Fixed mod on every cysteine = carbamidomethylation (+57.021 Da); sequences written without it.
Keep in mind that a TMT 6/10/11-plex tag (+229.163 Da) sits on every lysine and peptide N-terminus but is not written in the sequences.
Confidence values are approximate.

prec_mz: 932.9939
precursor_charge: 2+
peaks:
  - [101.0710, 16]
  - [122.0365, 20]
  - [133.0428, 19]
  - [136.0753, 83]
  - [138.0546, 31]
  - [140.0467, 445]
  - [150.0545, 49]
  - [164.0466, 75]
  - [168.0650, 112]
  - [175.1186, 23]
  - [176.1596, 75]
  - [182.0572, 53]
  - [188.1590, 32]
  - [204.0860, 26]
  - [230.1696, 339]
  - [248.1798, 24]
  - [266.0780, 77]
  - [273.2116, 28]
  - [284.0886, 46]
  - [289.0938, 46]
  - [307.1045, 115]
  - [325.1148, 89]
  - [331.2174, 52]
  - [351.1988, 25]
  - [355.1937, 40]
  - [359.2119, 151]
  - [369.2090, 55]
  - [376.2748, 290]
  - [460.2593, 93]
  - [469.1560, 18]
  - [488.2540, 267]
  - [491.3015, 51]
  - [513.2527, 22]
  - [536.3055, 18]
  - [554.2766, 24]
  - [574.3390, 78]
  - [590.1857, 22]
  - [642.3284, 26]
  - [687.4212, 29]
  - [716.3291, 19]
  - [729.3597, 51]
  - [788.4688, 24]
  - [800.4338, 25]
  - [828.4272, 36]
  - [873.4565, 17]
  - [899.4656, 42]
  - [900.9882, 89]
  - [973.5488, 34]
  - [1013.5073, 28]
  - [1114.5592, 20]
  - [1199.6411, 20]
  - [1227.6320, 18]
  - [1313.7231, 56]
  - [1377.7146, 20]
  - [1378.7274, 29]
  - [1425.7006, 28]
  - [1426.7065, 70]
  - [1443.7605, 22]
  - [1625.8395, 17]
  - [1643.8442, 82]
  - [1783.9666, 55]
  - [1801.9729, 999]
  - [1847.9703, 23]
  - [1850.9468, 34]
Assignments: 376.2748 [y1 +K]; 491.3015 [y2 +D]; 1377.7146 [y11]; 359.2119 [b1 +E]; 488.2540 [b2 +E]; 642.3284 [b4 +PG]; 729.3597 [b5 +S]; 828.4272 [b6 +V]; 899.4656 [b7 +A]; 1013.5073 [b8 +N]; 1114.5592 [b9 +T]; 1227.6320 [b10 +I]; 574.3390 [y3-CH4SO]; 687.4212 [y4-CH4SO]; 788.4688 [y5-CH4SO]; 973.5488 [y7-CH4SO]; 1313.7231 [y11-CH4SO]; 1425.7006 [b12-CH4SO]; 331.2174 [a1]; 460.2593 [a2]; 800.4338 [a6]; 1199.6411 [a10]; 900.9882 [precursor-CH4SO(2+)]; 230.1696 [intact tag]; 1378.7274 [y11 13C]
Best match: EEPGSVANTIM(+15.99)DK
Match probability: 99%
Chemical formula: C73[13C]8H135N17[15N]2O28S; Calculated mass: 1863.9654 Da; Precursor error: +4.2 ppm; Protein: VWFA domain-containing protein (NEMVEDRAFT_v1g207953, A7S7E3); Location: 2559-2571; Protein's organism: Nematostella vectensis

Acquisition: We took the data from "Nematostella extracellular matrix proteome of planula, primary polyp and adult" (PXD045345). Sample origin: Nematostella vectensis. The sample: material: decellularized mesoglea (extracellular matrix). Protein digestion was performed with trypsin. Source instrument: Q Exactive.